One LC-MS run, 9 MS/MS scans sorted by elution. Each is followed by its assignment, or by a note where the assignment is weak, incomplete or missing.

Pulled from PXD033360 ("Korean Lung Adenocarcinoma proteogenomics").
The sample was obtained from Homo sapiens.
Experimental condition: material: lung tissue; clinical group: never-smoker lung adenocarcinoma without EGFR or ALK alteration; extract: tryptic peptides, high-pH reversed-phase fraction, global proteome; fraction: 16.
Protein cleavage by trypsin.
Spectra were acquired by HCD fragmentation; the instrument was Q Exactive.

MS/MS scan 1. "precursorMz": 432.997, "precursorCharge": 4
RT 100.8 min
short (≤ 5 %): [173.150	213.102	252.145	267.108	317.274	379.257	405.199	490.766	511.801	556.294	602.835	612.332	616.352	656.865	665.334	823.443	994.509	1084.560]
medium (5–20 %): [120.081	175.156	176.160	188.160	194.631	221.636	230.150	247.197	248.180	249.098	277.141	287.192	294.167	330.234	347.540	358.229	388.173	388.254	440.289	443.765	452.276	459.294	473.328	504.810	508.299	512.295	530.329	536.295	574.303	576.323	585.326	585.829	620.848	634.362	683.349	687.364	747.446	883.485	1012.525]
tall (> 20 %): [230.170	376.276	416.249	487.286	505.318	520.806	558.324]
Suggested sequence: (+229.16)-WAAEHRLEEK(+229.16) selected as M+2
Confidence: 99%
Not ruled out: none
Elemental formula: C72[13C]8H125N19[15N]2O21
Bond coverage: 9 of 9
What each peak is: 376.28 is y1 | 505.32 is y2 | 634.36 is y3 | 747.45 is y4 | 452.28 is y5 2+ | 520.81 is y6 2+ | 347.54 is y6 3+ | 585.33 is y7 2+ | 620.85 is y8 2+ | 416.25 is b1 | 487.29 is b2 | 558.32 is b3 | 687.36 is b4 | 490.77 is b6 2+ | 616.35 is y3-H2O | 443.77 is y5-NH3 2+ | 511.80 is y6-H2O 2+ | 512.30 is y6-NH3 2+ | 576.32 is y7-H2O 2+ | 612.33 is y8-NH3 2+ | 388.25 is a1 | 459.29 is a2 | 530.33 is a3 | 249.10 is int EH-H2O | 267.11 is int EH | 294.17 is int HR | 536.30 is int EHRL | 230.17 is cleaved tag | 585.83 is y7 2+ 13C

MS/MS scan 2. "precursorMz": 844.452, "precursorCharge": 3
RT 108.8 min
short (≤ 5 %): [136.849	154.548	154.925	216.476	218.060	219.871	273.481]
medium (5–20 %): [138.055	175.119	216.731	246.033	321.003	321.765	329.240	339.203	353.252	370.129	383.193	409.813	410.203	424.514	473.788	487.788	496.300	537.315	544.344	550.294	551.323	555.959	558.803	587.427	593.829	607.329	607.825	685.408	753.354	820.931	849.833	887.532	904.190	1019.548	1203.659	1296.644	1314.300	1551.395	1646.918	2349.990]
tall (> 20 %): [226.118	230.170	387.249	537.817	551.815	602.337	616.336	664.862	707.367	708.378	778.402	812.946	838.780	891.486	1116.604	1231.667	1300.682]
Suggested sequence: (+229.16)-K(+229.16)AN(+0.98)NSQEPSPQLASSVASTR
Confidence: 95%
Not ruled out: none
Elemental formula: C100[13C]8H181N29[15N]2O38
Bond coverage: 13 of 19
What each peak is: 175.12 is y1 | 707.37 is y7 | 778.40 is y8 | 891.49 is y9 | 1019.55 is y10 | 1116.60 is y11 | 558.80 is y11 2+ | 1300.68 is y13 | 587.43 is b1 | 387.25 is b3 2+ | 887.53 is b4 | 487.79 is b5 2+ | 551.82 is b6 2+ | 1231.67 is b7 | 616.34 is b7 2+ | 664.86 is b8 2+ | 708.38 is b9 2+ | 820.93 is b11 2+ | 550.29 is y11-NH3 2+ | 607.33 is b7-H2O 2+ | 607.83 is b7-NH3 2+ | 838.78 is parent-NH3 3+ | 226.12 is int PQ | 339.20 is int PQL | 410.20 is int PSPQ | 230.17 is cleaved tag

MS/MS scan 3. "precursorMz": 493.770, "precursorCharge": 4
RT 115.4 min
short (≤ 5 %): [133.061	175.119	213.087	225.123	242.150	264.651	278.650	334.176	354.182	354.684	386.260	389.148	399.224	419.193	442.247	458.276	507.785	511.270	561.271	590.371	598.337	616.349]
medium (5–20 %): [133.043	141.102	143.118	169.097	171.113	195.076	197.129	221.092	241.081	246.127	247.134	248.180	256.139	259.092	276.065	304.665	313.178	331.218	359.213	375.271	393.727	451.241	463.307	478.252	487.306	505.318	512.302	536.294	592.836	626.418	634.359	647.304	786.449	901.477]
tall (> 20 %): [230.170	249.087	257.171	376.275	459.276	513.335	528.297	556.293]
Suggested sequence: (+229.16)-EM(+15.99)NPALGIDC(+57.02)LHK(+229.16)
Confidence: 80%
Not ruled out: (+229.16)-EMNP(+15.99)ALGIDC(+57.02)LHK(+229.16), probability 10%
Positional isomers that this scan does not fully resolve.
What each peak is for the first candidate: 376.28 is y1 | 513.34 is y2 | 257.17 is y2 2+ | 626.42 is y3 | 786.45 is y4 | 393.73 is y4 2+ | 451.24 is y5 2+ | 507.79 is y6 2+ | 536.29 is y7 2+ | 592.84 is y8 2+ | 359.21 is b1 | 442.25 is b2-CH4SO | 556.29 is b3-CH4SO | 331.22 is a1 | 478.25 is a2 | 242.15 is int ALG | 389.15 is int IDC(+57.02) | 399.22 is int LGID | 133.04 is imm. C(cam) | 230.17 is cleaved tag

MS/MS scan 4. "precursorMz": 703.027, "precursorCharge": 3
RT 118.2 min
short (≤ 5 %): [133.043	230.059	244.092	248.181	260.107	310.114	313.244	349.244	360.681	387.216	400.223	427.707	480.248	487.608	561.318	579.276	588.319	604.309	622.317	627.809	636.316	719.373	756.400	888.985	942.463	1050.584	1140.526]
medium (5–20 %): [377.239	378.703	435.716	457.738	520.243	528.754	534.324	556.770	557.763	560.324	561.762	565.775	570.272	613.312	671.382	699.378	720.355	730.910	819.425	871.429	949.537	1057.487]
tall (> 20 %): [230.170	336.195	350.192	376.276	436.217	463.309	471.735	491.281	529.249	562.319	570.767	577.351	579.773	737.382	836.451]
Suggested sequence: (+229.16)-FNAHGDAN(+0.98)TIVC(+57.02)NSK(+229.16)
Confidence: 99%
Not ruled out: none
Elemental formula: C84[13C]8H145N23[15N]2O29S
Bond coverage: 14 of 14
What each peak is: 376.28 is y1 | 463.31 is y2 | 577.35 is y3 | 737.38 is y4 | 836.45 is y5 | 949.54 is y6 | 1050.58 is y7 | 377.24 is b1 | 491.28 is b2 | 562.32 is b3 | 699.38 is b4 | 350.19 is b4 2+ | 756.40 is b5 | 378.70 is b5 2+ | 871.43 is b6 | 436.22 is b6 2+ | 942.46 is b7 | 471.74 is b7 2+ | 1057.49 is b8 | 529.25 is b8 2+ | 579.77 is b9 2+ | 636.32 is b10 2+ | 560.32 is y3-NH3 | 719.37 is y4-H2O | 720.36 is y4-NH3 | 360.68 is y4-NH3 2+ | 819.43 is y5-NH3 | 427.71 is b6-NH3 2+ | 520.24 is b8-H2O 2+ | 1140.53 is b9-H2O | 570.77 is b9-H2O 2+ | 349.24 is a1 | 534.32 is a3 | 671.38 is a4 | 244.09 is int GDA | 260.11 is int VC(+57.02) | 310.11 is int HGD | 133.04 is imm. C(cam) | 230.17 is cleaved tag

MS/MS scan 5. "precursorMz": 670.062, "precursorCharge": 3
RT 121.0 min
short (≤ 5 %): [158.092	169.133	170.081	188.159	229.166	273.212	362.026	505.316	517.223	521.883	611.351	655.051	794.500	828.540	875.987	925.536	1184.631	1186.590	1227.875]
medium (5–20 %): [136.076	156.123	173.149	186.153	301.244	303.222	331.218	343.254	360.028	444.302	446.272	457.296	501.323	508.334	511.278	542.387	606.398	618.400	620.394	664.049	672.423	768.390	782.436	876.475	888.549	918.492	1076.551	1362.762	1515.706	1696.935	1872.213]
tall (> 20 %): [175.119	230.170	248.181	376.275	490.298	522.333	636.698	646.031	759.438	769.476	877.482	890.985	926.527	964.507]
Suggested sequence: (+229.16)-TLGGK(+229.16)QPVYDTTIR selected as M+1
Confidence: 99%
Not ruled out: none
Elemental formula: C84[13C]8H153N21[15N]2O26
Bond coverage: 7 of 13
What each peak is: 175.12 is y1 | 490.30 is y4 | 768.39 is y6 | 964.51 is y8 | 782.44 is y12 2+ | 331.22 is b1 | 444.30 is b2 | 501.32 is b3 | 522.33 is b6 2+ | 620.39 is b8 2+ | 759.44 is b10 2+ | 158.09 is y1-NH3 | 303.22 is a1 | 664.05 is parent-NH3 3+ | 136.08 is imm. Y | 230.17 is cleaved tag

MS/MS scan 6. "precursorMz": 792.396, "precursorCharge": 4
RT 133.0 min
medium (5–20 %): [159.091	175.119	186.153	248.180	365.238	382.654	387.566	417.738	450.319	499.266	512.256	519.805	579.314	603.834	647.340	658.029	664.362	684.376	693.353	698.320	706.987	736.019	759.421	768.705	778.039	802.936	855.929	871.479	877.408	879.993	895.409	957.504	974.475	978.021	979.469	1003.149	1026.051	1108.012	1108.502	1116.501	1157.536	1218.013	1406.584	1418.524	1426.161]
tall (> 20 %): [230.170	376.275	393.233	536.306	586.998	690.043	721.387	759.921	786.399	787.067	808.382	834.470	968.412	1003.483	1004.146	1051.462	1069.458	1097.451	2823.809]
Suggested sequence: (+229.16)-YWNDC(+57.02)EPPDSRRPSEIVIGQC(+57.02)K(+229.16) selected as M+2
Confidence: 99%
Not ruled out: none
Elemental formula: C131[13C]8H216N36[15N]2O42S2
Bond coverage: 13 of 21
What each peak is: 376.28 is y1 | 536.31 is y2 | 664.36 is y3 | 721.39 is y4 | 834.47 is y5 | 417.74 is y5 2+ | 879.99 is y13 2+ | 587.00 is y13 3+ | 690.04 is y16 3+ | 786.40 is y18 3+ | 393.23 is b1 | 579.31 is b2 | 693.35 is b3 | 808.38 is b4 | 968.41 is b5 | 1097.45 is b6 | 1406.58 is b9 | 706.99 is b15 3+ | 647.34 is y3-NH3 | 871.48 is y13-NH3 2+ | 1026.05 is y16-NH3 2+ | 1051.46 is b15-NH3 2+ | 1108.01 is b16-NH3 2+ | 1157.54 is b17-NH3 2+ | 365.24 is a1 | 1069.46 is a6 | 159.09 is imm. W | 230.17 is cleaved tag

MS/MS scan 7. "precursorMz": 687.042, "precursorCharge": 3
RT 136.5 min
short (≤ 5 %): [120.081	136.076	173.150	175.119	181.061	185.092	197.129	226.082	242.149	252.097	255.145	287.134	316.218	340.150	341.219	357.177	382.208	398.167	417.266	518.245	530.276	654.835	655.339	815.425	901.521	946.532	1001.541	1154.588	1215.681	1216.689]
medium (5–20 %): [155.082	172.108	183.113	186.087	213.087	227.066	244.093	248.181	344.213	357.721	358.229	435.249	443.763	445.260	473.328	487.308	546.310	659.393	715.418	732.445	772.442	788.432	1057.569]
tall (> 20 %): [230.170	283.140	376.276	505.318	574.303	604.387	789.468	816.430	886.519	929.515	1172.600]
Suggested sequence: (+229.16)-NTELELQDPGQVEK(+229.16) selected as M+1
Confidence: 99%
Not ruled out: none
Elemental formula: C83[13C]8H150N20[15N]2O31
Bond coverage: 12 of 13
What each peak is: 376.28 is y1 | 505.32 is y2 | 604.39 is y3 | 732.45 is y4 | 789.47 is y5 | 886.52 is y6 | 443.76 is y6 2+ | 1001.54 is y7 | 344.21 is b1 | 445.26 is b2 | 574.30 is b3 | 816.43 is b5 | 929.52 is b6 | 1057.57 is b7 | 1172.60 is b8 | 487.31 is y2-H2O | 715.42 is y4-NH3 | 357.72 is y4-H2O 2+ | 772.44 is y5-NH3 | 435.25 is y6-NH3 2+ | 1154.59 is b8-H2O | 316.22 is a1 | 417.27 is a2 | 546.31 is a3 | 788.43 is a5 | 901.52 is a6 | 155.08 is int PG | 185.09 is int DP-CO | 186.09 is int GQ | 213.09 is int DP | 242.15 is int LQ | 244.09 is int QD | 283.14 is int PGQ | 357.18 is int LQD | 382.21 is int PGQV | 398.17 is int QDPG | 230.17 is cleaved tag

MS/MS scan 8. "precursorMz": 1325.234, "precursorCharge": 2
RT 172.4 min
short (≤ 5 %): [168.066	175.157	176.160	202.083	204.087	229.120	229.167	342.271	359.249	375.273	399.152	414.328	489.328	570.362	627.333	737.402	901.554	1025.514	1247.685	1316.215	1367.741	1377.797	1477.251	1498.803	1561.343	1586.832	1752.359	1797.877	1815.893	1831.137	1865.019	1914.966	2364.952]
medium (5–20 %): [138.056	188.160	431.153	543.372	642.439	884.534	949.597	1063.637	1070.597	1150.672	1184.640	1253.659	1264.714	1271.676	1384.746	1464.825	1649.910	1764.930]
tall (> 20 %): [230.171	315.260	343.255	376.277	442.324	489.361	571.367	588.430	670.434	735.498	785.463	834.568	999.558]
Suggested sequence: (+229.16)-IVEVDVDANSLNSNDVFVLK(+229.16) selected as M+1
Confidence: 99%
Not ruled out: none
Elemental formula: C112[13C]8H196N26[15N]2O38
Bond coverage: 19 of 19
What each peak is: 376.28 is y1 | 489.36 is y2 | 588.43 is y3 | 735.50 is y4 | 834.57 is y5 | 949.60 is y6 | 1063.64 is y7 | 1150.67 is y8 | 1264.71 is y9 | 1377.80 is y10 | 1464.83 is y11 | 1649.91 is y13 | 1764.93 is y14 | 343.26 is b1 | 442.32 is b2 | 571.37 is b3 | 670.43 is b4 | 785.46 is b5 | 884.53 is b6 | 999.56 is b7 | 1070.60 is b8 | 1184.64 is b9 | 1271.68 is b10 | 1384.75 is b11 | 1498.80 is b12 | 359.25 is y1-NH3 | 1247.69 is y9-NH3 | 1253.66 is b10-H2O | 1367.74 is b11-NH3 | 1797.88 is b15-NH3 | 315.26 is a1 | 414.33 is a2 | 543.37 is a3 | 642.44 is a4 | 1316.22 is parent-NH3 2+ | 202.08 is int NS | 229.12 is int VE | 431.15 is int NSND | 230.17 is cleaved tag

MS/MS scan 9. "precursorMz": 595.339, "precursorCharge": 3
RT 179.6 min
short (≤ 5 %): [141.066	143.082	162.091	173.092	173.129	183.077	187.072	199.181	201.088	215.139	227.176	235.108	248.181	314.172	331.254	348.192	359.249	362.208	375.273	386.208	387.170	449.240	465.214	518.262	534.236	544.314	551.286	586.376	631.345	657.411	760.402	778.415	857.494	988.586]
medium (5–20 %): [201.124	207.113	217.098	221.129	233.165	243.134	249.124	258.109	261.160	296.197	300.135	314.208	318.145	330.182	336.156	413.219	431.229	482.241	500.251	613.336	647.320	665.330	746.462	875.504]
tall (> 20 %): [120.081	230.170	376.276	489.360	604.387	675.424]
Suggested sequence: FSTFLSLLEAADLK(+229.16)
Confidence: 99%
Not ruled out: none
Elemental formula: C81[13C]4H135N16[15N]O24
Bond coverage: 9 of 13
What each peak is: 376.28 is y1 | 489.36 is y2 | 604.39 is y3 | 675.42 is y4 | 746.46 is y5 | 875.50 is y6 | 988.59 is y7 | 235.11 is b2 | 336.16 is b3 | 359.25 is y1-NH3 | 586.38 is y3-H2O | 657.41 is y4-H2O | 857.49 is y6-H2O | 217.10 is b2-H2O | 318.15 is b3-H2O | 465.21 is b4-H2O | 665.33 is b6-H2O | 778.42 is b7-H2O | 207.11 is a2 | 143.08 is int AA | 173.09 is int EA-CO | 173.13 is int LS-CO | 183.08 is int EA-H2O | 187.07 is int AD | 199.18 is int LL-CO | 201.09 is int EA | 201.12 is int LS | 215.14 is int LE-CO | 221.13 is int TF-CO | 227.18 is int LL | 233.17 is int FL-CO | 243.13 is int LE | 249.12 is int TF | 258.11 is int AAD | 261.16 is int FL | 296.20 is int LSL-H2O | 314.17 is int LEA | 314.21 is int LSL | 330.18 is int FLS-H2O | 348.19 is int FLS | 362.21 is int TFL | 449.24 is int STFL | 120.08 is imm. F | 230.17 is cleaved tag